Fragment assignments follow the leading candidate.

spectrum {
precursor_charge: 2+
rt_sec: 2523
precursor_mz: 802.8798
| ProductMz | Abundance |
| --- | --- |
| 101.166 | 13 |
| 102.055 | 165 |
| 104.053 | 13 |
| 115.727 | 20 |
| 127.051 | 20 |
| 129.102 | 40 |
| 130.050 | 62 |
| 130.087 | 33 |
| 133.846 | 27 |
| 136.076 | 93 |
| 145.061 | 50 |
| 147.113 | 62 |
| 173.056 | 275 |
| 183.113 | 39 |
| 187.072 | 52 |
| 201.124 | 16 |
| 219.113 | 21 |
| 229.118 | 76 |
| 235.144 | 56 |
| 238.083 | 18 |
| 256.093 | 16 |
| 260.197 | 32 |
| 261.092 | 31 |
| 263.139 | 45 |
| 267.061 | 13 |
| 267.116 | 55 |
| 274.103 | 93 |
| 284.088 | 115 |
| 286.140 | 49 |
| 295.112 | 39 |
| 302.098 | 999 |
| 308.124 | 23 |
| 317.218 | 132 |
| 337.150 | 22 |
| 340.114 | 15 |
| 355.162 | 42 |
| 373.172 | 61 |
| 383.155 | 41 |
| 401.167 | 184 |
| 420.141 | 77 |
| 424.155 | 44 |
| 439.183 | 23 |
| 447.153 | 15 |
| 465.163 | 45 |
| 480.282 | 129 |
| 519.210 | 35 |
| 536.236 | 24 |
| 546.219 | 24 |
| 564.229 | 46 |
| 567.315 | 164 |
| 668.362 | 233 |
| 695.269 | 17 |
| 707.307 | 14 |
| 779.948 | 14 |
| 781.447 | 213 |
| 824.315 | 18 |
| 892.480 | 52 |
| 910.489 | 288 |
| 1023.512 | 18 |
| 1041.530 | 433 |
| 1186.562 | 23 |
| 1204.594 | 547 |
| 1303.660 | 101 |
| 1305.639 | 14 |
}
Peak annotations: 147.113 y1 +K; 260.197 y2 +L; 317.218 y3 +G; 480.282 y4 +Y; 567.315 y5 +S; 668.362 y6 +T; 781.447 y7 +L; 910.489 y8 +E; 1041.530 y9 +M; 1204.594 y10 +Y; 1303.660 y11 +V; 173.056 b2 +DG; 302.098 b3 +E; 401.167 b4 +V; 564.229 b5 +Y; 695.269 b6 +M; 824.315 b7 +E; 129.102 y1-18; 130.087 y1-17; 892.480 y8-18; 1023.512 y9-18; 284.088 b3-18; 383.155 b4-18; 546.219 b5-18; 145.061 a2; 274.103 a3; 373.172 a4; 536.236 a5; 187.072 internal GE; 201.124 internal EV-28; 229.118 internal EV; 235.144 internal VY-28; 261.092 internal ME; 263.139 internal VY; 267.116 internal YM-28; 286.140 internal GEV; 295.112 internal YM; 308.124 internal SYG; 424.155 internal YME; 102.055 Imm-E; 104.053 Imm-M; 136.076 Imm-Y
Candidates, best first:
#1 DGEVYMELTSYGLK, 99%
PTMs: none; Calculated mass: 1603.7440 Da; Intensity explained: 90%; Bond coverage: 12 of 13; Source protein: Uncharacterized protein (ANN_07292, A0ABQ8TGG6); Precursor neutral mass: 1603.745 Da

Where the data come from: This one is from Periplaneta americana. The digesting enzyme was trypsin. How were the spectra acquired? On Q Exactive, using HCD.